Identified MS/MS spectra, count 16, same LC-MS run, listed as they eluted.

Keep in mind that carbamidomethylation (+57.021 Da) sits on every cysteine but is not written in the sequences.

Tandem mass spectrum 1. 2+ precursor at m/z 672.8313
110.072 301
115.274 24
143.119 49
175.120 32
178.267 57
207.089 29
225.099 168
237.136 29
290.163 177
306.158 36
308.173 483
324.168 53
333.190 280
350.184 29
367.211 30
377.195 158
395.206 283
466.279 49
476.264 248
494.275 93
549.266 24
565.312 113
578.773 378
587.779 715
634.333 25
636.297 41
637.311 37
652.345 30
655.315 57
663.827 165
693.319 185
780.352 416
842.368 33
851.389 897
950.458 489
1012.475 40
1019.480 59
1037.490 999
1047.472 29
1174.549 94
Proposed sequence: AVHSVASGSTDTGR
Probability: 0.99
Modified residues: none; Molecular formula: C53H89N19O22; Monoisotopic mass: 1343.6430 Da; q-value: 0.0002; Order not fixed by the main ion series: T10-D11, T12-G13
Ion assignments: H immonium = 110.072 | a2 = 143.119 | y1 = 175.120 | int. HS-H2O = 207.089 | int. HS = 225.099 | int. VH = 237.136 | b3-H2O = 290.163 | int. VHS-H2O = 306.158 | b3 = 308.173 | int. VHS = 324.168 | y3 = 333.190 | a4 = 367.211 | b4-H2O = 377.195 | b4 = 395.206 | a5 = 466.279 | b5-H2O = 476.264 | b5 = 494.275 | y5 = 549.266 | b6 = 565.312 | y12-H2O 2+ = 578.773 | y12 2+ = 587.779 | b7-H2O = 634.333 | y6 = 636.297 | y13 2+ = 637.311 | b7 = 652.345 | parent-H2O 2+ = 663.827 | y7 = 693.319 | y8 = 780.352 | y9 = 851.389 | y10 = 950.458 | b11 = 1012.475 | y11-H2O = 1019.480 | y11 = 1037.490 | y12 = 1174.549

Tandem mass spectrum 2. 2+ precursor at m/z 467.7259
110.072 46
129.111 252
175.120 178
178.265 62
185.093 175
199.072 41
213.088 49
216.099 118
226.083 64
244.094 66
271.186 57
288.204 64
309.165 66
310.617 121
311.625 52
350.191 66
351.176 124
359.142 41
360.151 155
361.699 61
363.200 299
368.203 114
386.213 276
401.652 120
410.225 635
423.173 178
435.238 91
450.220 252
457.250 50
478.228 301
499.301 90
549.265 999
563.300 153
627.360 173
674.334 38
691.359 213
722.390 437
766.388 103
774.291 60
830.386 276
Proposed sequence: NEQQM[Oxidation]LR
Probability: 0.90
Modified residues: oxidation on M5; Molecular formula: C36H63N13O14S; Monoisotopic mass: 933.4338 Da; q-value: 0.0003; Order not fixed by the main ion series: N1-E2
Ion assignments: y1 = 175.120 | a2 = 216.099 | b2-H2O = 226.083 | b2 = 244.094 | y2 = 288.204 | y3 = 435.238 | y4-CH4SO = 499.301 | y4 = 563.300 | y5-CH4SO = 627.360 | y5-NH3 = 674.334 | y5 = 691.359

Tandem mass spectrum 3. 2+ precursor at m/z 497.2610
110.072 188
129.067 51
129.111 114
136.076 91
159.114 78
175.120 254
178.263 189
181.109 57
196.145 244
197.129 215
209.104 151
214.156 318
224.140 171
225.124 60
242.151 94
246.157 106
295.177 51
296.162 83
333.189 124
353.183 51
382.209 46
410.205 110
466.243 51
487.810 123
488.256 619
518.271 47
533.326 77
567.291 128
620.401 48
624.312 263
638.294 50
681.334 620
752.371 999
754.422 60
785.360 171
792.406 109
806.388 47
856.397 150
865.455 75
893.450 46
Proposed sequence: QLAGGAYSAR
Probability: 0.99
Modified residues: none; Molecular formula: C42H68N14O14; Monoisotopic mass: 992.5039 Da; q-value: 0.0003; Order not fixed by the main ion series: A6-Y7
Ion assignments: int. AG = 129.067 | Y immonium = 136.076 | y1 = 175.120 | a2 = 214.156 | b2-H2O = 224.140 | b2-NH3 = 225.124 | b2 = 242.151 | y2 = 246.157 | b3-H2O = 295.177 | b3-NH3 = 296.162 | y3 = 333.189 | b4-NH3 = 353.183 | b5-NH3 = 410.205 | parent-H2O 2+ = 488.256 | y5 = 567.291 | y6 = 624.312 | y7 = 681.334 | y8 = 752.371 | y9 = 865.455

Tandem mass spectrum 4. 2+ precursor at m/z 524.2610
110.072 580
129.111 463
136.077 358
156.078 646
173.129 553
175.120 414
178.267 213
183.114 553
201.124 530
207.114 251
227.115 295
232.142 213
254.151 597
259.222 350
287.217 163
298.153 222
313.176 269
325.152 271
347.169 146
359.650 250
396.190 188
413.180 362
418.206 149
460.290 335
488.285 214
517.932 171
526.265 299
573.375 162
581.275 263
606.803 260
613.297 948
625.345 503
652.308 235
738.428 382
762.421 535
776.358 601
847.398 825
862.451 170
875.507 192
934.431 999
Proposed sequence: ISAYSIDAAH
Probability: 0.99
Modified residues: none; Molecular formula: C46H70N12O16; Monoisotopic mass: 1046.5033 Da; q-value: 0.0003; Order not fixed by the main ion series: none
Ion assignments: H immonium = 110.072 | Y immonium = 136.077 | y1 = 156.078 | a2 = 173.129 | b2-H2O = 183.114 | b2 = 201.124 | y2 = 227.115 | b3-H2O = 254.151 | y3 = 298.153 | y4 = 413.180 | y5 = 526.265 | y6 = 613.297 | y7 = 776.358 | y8 = 847.398 | y9 = 934.431

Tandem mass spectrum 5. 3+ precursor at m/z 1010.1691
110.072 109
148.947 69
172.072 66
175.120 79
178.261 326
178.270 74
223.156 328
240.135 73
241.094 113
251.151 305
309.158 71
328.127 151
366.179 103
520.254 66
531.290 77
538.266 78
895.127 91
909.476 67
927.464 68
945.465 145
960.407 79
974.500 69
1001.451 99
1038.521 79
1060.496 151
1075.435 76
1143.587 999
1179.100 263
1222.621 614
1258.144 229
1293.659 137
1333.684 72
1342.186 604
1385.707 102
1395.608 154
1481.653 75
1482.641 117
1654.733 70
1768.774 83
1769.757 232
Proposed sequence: NGSSPAASAPIEEQARPPAAAGAGSPTQPGQR
Probability: 0.90
Modified residues: none; Molecular formula: C125H202N42O46; Monoisotopic mass: 3027.4758 Da; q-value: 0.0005; Order not fixed by the main ion series: N1-G2, P10-I11, Q14-A23, G24-Q31
Ion assignments: b2 = 172.072 | y1 = 175.120 | int. PAA = 240.135 | b3-H2O = 241.094 | b4-H2O = 328.127 | y19 2+ = 909.476 | y9 = 927.464 | y21 2+ = 1038.521 | y23 2+ = 1143.587 | y24 2+ = 1179.100 | y25 2+ = 1222.621 | y26 2+ = 1258.144 | y27 2+ = 1293.659 | y28-NH3 2+ = 1333.684 | y28 2+ = 1342.186 | y29 2+ = 1385.707

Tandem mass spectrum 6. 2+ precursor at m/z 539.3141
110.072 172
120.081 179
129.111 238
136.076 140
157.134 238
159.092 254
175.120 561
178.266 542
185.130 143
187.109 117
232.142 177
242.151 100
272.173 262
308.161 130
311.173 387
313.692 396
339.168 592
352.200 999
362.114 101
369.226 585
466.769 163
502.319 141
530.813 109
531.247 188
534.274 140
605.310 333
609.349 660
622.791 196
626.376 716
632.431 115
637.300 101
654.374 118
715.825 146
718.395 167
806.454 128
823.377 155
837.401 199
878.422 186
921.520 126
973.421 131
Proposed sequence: [Gln->pyro-Glu]-QNILPTRPR
Probability: 0.98
Modified residues: cyclisation to pyroglutamate on the N-terminus; Molecular formula: C47H80N16O13; Monoisotopic mass: 1076.6091 Da; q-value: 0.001; Order not fixed by the main ion series: Q1-I3, P5-R7
Ion assignments: y1 = 175.120 | y2 = 272.173 | a3 = 311.173 | y5 2+ = 313.692 | b3 = 339.168 | y5-NH3 = 609.349 | y5 = 626.376 | b7 = 806.454
Further peaks fit a co-eluting peptide: SNCLALMDR, charge 2, m/z 540.25; its peaks: b3 = 362.114 | y4 = 534.274 | y5 = 605.310 | y6 = 718.395 | y7 = 878.422

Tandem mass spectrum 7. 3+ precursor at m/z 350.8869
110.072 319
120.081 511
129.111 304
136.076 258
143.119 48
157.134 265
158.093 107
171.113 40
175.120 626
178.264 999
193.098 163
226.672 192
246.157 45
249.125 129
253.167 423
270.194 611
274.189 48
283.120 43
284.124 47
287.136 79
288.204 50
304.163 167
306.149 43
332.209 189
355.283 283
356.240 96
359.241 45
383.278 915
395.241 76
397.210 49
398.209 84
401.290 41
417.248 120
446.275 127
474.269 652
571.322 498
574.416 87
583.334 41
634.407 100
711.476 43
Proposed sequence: LRLPPGLER
Probability: 0.99
Modified residues: none; Molecular formula: C47H83N15O12; Monoisotopic mass: 1049.6346 Da; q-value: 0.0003; Order not fixed by the main ion series: L1-R2
Ion assignments: int. GL-CO = 143.119 | y1-NH3 = 158.093 | int. GL = 171.113 | y1 = 175.120 | b2-NH3 = 253.167 | b2 = 270.194 | y2-NH3 = 287.136 | y2 = 304.163 | a3 = 355.283 | b3 = 383.278 | int. PGLE = 397.210 | y3 = 417.248 | y4 = 474.269 | y5 = 571.322 | b6 = 634.407

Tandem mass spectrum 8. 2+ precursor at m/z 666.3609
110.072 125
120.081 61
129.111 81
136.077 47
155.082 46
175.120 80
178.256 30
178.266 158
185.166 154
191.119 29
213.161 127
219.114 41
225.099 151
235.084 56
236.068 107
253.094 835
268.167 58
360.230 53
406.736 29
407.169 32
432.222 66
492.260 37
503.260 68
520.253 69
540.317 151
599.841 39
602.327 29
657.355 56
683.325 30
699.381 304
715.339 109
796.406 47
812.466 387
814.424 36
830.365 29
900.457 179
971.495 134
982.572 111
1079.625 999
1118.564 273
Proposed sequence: DHPGLPLNEAIR
Probability: 0.99
Modified residues: none; Molecular formula: C58H94N18O18; Monoisotopic mass: 1330.6993 Da; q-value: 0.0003; Order not fixed by the main ion series: D1-H2, P6-L7, N8-I11
Ion assignments: H immonium = 110.072 | int. PG = 155.082 | y1 = 175.120 | a2 = 225.099 | b2-H2O = 235.084 | b2 = 253.094 | int. PGL = 268.167 | y7 2+ = 406.736 | b4 = 407.169 | a5 = 492.260 | b5 = 520.253 | y10 2+ = 540.317 | y11-H2O 2+ = 599.841 | y5 = 602.327 | parent-H2O 2+ = 657.355 | y7 = 812.466 | y9 = 982.572 | y10 = 1079.625
Further peaks fit a co-eluting peptide: IVFASNPAVGAER, charge 2, m/z 665.86; its peaks: b2 = 213.161 | b3 = 360.230 | y4 = 432.222 | y7 = 699.381 | y9 = 900.457 | y10 = 971.495 | y11 = 1118.564

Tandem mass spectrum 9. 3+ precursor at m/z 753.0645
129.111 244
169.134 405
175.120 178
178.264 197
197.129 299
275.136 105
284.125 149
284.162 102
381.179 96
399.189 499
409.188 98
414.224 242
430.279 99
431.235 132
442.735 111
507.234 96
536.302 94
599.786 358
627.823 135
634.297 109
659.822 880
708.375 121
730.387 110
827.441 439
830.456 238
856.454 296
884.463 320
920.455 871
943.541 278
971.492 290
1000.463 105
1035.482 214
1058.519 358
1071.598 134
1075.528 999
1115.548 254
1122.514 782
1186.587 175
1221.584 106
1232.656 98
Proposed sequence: SPQGHPILIQAGSSGPGQDLAAR
Probability: 0.99
Modified residues: none; Molecular formula: C96H157N31O32; Monoisotopic mass: 2256.1611 Da; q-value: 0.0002; Order not fixed by the main ion series: S1-H5, P6-L8, G17-D19, L20-A22
Ion assignments: y1 = 175.120 | y8 2+ = 414.224 | y4 = 430.279 | y9 2+ = 442.735 | b5 = 507.234 | b10 2+ = 536.302 | y7 = 730.387 | y8 = 827.441 | b8 = 830.456 | y9 = 884.463 | b9 = 943.541 | y10 = 971.492 | y11 = 1058.519 | b10 = 1071.598 | y12 = 1115.548 | y13 = 1186.587
Further peaks fit a co-eluting peptide: GEPVSDPDSIVSM[Oxidation]R, charge 2, m/z 752.85; its peaks: b3 = 284.125 | y3 = 409.188 | y6 = 708.375 | y8 = 920.455 | y9 = 1035.482 | y10 = 1122.514 | y11 = 1221.584

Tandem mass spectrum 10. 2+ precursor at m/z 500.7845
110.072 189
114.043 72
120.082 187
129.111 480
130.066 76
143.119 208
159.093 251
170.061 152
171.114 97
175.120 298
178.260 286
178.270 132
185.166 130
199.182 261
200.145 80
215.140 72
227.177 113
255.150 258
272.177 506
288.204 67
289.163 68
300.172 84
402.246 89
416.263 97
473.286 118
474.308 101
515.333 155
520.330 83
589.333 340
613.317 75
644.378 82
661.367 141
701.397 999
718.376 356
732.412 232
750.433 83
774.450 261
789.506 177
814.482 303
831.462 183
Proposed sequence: WLGEVLQR
Probability: 0.99
Modified residues: none; Molecular formula: C46H73N13O12; Monoisotopic mass: 999.5502 Da; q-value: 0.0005; Order not fixed by the main ion series: L6-Q7
Ion assignments: W immonium = 159.093 | y1 = 175.120 | a2 = 272.177 | b2 = 300.172 | y3 = 416.263 | y4 = 515.333 | y5 = 644.378 | y6 = 701.397 | y7 = 814.482

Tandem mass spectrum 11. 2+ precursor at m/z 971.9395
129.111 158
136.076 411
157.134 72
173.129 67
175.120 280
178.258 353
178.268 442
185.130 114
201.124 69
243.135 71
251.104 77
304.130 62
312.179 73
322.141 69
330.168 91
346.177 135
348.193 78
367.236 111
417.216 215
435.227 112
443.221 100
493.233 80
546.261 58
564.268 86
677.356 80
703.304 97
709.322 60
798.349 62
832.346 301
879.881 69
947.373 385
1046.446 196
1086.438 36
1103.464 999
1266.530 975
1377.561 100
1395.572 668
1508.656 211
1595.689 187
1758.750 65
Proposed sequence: IAYSLEYGVDEMEMHR
Probability: 0.99
Modified residues: none; Molecular formula: C84H127N21O28S2; Monoisotopic mass: 1941.8601 Da; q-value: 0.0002; Order not fixed by the main ion series: I1-A2, M12-E13
Ion assignments: Y immonium = 136.076 | a2 = 157.134 | int. SL-CO = 173.129 | y1 = 175.120 | b2 = 185.130 | int. SL = 201.124 | int. LE = 243.135 | int. YS = 251.104 | int. AYS-H2O = 304.130 | y2 = 312.179 | int. AYS = 322.141 | int. SLE = 330.168 | b3 = 348.193 | b4-H2O = 417.216 | b4 = 435.227 | y3 = 443.221 | int. YSLE = 493.233 | b6 = 677.356 | y5 = 703.304 | y13 2+ = 798.349 | y6 = 832.346 | y14 2+ = 879.881 | y7 = 947.373 | y8 = 1046.446 | y9-NH3 = 1086.438 | y9 = 1103.464 | y10 = 1266.530 | y11-H2O = 1377.561 | y11 = 1395.572 | y12 = 1508.656 | y13 = 1595.689 | y14 = 1758.750

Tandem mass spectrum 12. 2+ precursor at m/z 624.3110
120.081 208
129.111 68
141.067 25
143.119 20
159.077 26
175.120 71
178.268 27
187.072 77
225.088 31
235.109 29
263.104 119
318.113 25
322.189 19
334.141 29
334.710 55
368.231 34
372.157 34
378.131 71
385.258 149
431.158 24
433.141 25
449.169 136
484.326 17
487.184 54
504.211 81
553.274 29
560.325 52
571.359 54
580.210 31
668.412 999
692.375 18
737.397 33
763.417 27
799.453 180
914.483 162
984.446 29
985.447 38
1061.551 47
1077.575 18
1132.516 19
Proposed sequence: ADFDMPSVPIR
Probability: 0.99
Modified residues: none; Molecular formula: C55H86N14O17S; Monoisotopic mass: 1246.6016 Da; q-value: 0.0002; Order not fixed by the main ion series: A1-D2, P9-I10
Ion assignments: F immonium = 120.081 | a2 = 159.077 | y1 = 175.120 | b2 = 187.072 | int. DF-CO = 235.109 | int. DF = 263.104 | b3 = 334.141 | y6 2+ = 334.710 | y3-NH3 = 368.231 | int. DFD = 378.131 | y3 = 385.258 | b4-H2O = 431.158 | b4 = 449.169 | y4 = 484.326 | y5 = 571.359 | b5 = 580.210 | y6 = 668.412 | y7 = 799.453 | y8 = 914.483 | y9 = 1061.551

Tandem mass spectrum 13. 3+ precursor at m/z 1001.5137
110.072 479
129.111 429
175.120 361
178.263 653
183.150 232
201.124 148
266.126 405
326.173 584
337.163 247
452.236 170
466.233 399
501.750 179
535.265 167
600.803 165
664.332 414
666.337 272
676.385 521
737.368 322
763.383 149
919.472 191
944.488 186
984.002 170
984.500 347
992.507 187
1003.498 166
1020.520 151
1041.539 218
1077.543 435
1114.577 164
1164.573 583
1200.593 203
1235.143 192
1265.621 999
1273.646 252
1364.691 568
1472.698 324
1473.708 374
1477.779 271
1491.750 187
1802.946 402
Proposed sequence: TPHQAPVFGGHAPLDIVTSGTQDGLMTVR
Probability: 0.90
Modified residues: none; Molecular formula: C131H208N38O41S; Monoisotopic mass: 3001.5080 Da; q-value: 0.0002; Order not fixed by the main ion series: T1-A5, P6-G10, H11-A12, P13-D15, Q22-D23, G24-V28
Ion assignments: H immonium = 110.072 | y1 = 175.120 | int. VT = 201.124 | int. HQ = 266.126 | int. PLD = 326.173 | int. HQA = 337.163 | b5 = 535.265 | b12 2+ = 600.803 | y6 = 676.385 | b15 2+ = 763.383 | y8 = 919.472 | b10 = 992.507 | y9-NH3 = 1003.498 | y9 = 1020.520 | y10 = 1077.543 | y11 = 1164.573 | b12 = 1200.593 | y12 = 1265.621 | y13 = 1364.691 | y14 = 1477.779 | y17 = 1802.946

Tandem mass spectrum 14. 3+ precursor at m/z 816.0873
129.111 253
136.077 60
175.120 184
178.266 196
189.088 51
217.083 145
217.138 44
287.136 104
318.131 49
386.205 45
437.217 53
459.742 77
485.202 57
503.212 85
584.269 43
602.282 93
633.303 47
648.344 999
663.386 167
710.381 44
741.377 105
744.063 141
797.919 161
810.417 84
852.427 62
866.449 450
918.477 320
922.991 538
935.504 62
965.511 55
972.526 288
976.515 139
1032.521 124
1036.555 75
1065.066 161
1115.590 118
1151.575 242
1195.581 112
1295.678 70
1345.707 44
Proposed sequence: TDTGQVIHLADYRPTDFVLER
Probability: 0.99
Modified residues: none; Molecular formula: C108H168N30O35; Monoisotopic mass: 2445.2288 Da; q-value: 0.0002; Order not fixed by the main ion series: T1-D2, G4-Q5, Y12-R13, P14-D16, F17-E20
Ion assignments: Y immonium = 136.077 | y1 = 175.120 | a2 = 189.088 | b2 = 217.083 | y2-NH3 = 287.136 | b3 = 318.131 | int. TGQV = 386.205 | int. HLAD = 437.217 | b5-H2O = 485.202 | b5 = 503.212 | b6-H2O = 584.269 | b6 = 602.282 | y10 2+ = 648.344 | y5 = 663.386 | y18 3+ = 710.381 | y12 2+ = 741.377 | y19 3+ = 744.063 | y13 2+ = 797.919 | parent-NH3 3+ = 810.417 | b8 = 852.427 | y14 2+ = 866.449 | y15 2+ = 922.991 | b9 = 965.511 | y16 2+ = 972.526 | y8 = 976.515 | b10 = 1036.555 | y18 2+ = 1065.066 | y19 2+ = 1115.590 | b11 = 1151.575 | y10 = 1295.678

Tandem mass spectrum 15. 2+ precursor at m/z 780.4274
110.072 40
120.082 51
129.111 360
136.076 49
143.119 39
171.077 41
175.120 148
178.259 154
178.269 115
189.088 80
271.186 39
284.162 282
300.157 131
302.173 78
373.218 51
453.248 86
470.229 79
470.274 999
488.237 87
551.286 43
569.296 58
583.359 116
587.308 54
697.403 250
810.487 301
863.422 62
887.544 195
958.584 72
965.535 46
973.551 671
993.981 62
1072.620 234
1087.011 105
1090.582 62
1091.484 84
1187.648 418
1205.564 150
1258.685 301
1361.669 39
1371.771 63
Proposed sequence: STLADVYLNLPPTR
Probability: 0.99
Modified residues: none; Molecular formula: C70H114N18O22; Monoisotopic mass: 1558.8355 Da; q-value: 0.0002; Order not fixed by the main ion series: S1-T2, A4-D5, P12-T13
Ion assignments: Y immonium = 136.076 | b2-H2O = 171.077 | y1 = 175.120 | b2 = 189.088 | b3-H2O = 284.162 | int. LAD = 300.157 | b3 = 302.173 | y3 = 373.218 | y4-NH3 = 453.248 | b5-H2O = 470.229 | y4 = 470.274 | b5 = 488.237 | b6-H2O = 569.296 | y5 = 583.359 | b6 = 587.308 | y6 = 697.403 | y7 = 810.487 | y8 = 973.551 | y9 = 1072.620 | b10 = 1090.582 | b11 = 1187.648 | y11 = 1258.685 | y12 = 1371.771

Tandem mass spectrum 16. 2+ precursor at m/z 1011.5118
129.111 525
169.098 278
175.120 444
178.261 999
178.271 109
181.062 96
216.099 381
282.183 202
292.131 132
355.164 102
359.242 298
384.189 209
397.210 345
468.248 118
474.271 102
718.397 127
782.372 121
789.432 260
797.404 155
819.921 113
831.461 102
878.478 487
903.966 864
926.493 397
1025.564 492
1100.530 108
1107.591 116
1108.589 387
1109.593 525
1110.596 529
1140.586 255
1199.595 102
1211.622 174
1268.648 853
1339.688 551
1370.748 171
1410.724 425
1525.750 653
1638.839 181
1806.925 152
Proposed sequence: SQPAIDAAGADVHAMIDAIR
Probability: 0.99
Modified residues: none; Molecular formula: C85H140N26O29S; Monoisotopic mass: 2021.0000 Da; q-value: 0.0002; Order not fixed by the main ion series: S1-Q2, P3-A4, M15-I16, A18-I19
Ion assignments: int. PA = 169.098 | y1 = 175.120 | b2 = 216.099 | int. PAI = 282.183 | y3 = 359.242 | b4 = 384.189 | int. PAID = 397.210 | int. PAIDA = 468.248 | y4 = 474.271 | y6 = 718.397 | y7 = 789.432 | y16 2+ = 819.921 | y18 2+ = 903.966 | y8 = 926.493 | y9 = 1025.564 | y10 = 1140.586 | y11 = 1211.622 | y12 = 1268.648 | y13 = 1339.688 | y14 = 1410.724 | y15 = 1525.750 | y16 = 1638.839 | y18 = 1806.925

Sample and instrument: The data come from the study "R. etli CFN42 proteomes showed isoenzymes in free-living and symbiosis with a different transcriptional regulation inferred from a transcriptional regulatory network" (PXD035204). Species sampled: Rhizobium etli CFN 42. The sample: strain: CFN42; material: bacteroids from root nodules; setting: symbiosis with Phaseolus vulgaris; time: 18 days post-inoculation. Proteolytic enzyme: trypsin. MS2 spectra: HCD, acquired on LTQ.